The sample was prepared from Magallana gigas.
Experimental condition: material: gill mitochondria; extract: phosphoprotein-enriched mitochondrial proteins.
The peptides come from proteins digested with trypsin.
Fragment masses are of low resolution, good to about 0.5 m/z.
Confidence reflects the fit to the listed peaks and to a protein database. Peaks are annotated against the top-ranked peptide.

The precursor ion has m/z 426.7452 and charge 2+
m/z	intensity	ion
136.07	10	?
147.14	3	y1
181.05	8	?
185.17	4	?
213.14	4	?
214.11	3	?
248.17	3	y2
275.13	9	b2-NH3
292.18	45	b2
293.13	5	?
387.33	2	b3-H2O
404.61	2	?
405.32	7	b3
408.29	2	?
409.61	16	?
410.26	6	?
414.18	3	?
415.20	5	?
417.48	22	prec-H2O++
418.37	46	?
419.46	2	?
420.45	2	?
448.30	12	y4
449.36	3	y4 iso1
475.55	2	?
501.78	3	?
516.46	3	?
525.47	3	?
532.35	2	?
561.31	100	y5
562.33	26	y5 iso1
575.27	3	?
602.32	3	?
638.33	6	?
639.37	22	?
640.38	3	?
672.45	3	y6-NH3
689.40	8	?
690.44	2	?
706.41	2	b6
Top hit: YQLTVTK
Confidence: very high, 99%
Calculated mass: 851.4753 Da
Error: +0.7 ppm
Measured neutral mass: 851.476 Da